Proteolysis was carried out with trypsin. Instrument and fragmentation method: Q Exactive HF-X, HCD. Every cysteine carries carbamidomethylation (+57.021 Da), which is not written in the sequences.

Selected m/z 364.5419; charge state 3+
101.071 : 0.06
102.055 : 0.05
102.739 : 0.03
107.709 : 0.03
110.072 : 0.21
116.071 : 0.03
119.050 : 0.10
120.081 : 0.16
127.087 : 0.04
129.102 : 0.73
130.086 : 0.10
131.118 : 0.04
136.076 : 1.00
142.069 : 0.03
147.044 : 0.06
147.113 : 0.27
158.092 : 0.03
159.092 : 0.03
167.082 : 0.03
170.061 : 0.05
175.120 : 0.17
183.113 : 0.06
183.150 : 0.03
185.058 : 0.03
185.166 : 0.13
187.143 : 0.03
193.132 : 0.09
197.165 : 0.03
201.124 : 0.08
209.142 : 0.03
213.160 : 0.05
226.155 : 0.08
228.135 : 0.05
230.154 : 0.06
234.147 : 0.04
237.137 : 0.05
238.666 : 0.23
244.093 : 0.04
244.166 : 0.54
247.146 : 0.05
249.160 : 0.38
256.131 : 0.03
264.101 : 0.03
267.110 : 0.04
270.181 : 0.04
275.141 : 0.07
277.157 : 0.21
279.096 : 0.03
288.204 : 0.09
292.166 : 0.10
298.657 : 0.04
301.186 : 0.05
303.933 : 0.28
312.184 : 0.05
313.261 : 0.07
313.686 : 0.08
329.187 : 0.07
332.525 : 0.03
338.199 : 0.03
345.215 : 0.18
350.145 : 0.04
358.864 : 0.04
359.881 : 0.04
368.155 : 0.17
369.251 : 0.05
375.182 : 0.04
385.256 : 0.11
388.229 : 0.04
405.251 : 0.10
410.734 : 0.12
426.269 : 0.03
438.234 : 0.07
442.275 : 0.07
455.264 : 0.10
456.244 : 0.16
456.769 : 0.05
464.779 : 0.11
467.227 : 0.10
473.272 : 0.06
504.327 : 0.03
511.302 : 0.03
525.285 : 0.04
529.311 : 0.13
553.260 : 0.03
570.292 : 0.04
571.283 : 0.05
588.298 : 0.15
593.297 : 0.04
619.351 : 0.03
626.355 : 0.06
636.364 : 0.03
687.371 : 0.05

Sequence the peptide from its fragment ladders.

A neutral mass of 1090.604 Da follows from the precursor at m/z 364.5419 with charge 3+.

The y series goes from the C-terminus, and its starting value is water plus a proton (19.018):
y1 147.113: +128.095 = K
y2 244.166: +97.053 = P
y3 345.215: +101.049 = T
y4 473.272: +128.057 = Q
y5 588.298: +115.026 = D
y6 687.371: +99.073 = V
MH+ minus the last y ion: 404.24 = a gap of unknown composition

b ions: N-terminus first, starting mass one proton (1.007):
b2 292.166: +291.159 = a gap, perhaps K + Y
b3 405.251: +113.085 = L/I
b4 504.327: +99.076 = V
b5 619.351: +115.024 = D

That gives <gap 291.159>LVDQTPK; these steps do not settle the rest. Any L could be I.

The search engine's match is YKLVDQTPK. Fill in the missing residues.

Gap 291.159 -> YK (291.158)
Calculated mass 1090.602 Da; observed 1090.604 Da.

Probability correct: 99%
Labelled peaks: 101.071 is Q immonium; 129.102 is y1-H2O; 130.086 is y1-NH3; 136.076 is Y immonium; 147.113 is y1; 226.155 is y2-H2O; 228.135 is y4-H2O 2+; 237.137 is y4 2+; 244.166 is y2; 275.141 is b2-NH3; 292.166 is b2; 345.215 is y3; 358.864 is precursor-NH3 3+; 388.229 is b3-NH3; 405.251 is b3; 455.264 is y4-H2O; 456.244 is y4-NH3; 464.779 is y8 2+; 473.272 is y4; 504.327 is b4; 570.292 is y5-H2O; 571.283 is y5-NH3; 588.298 is y5; 619.351 is b5; 687.371 is y6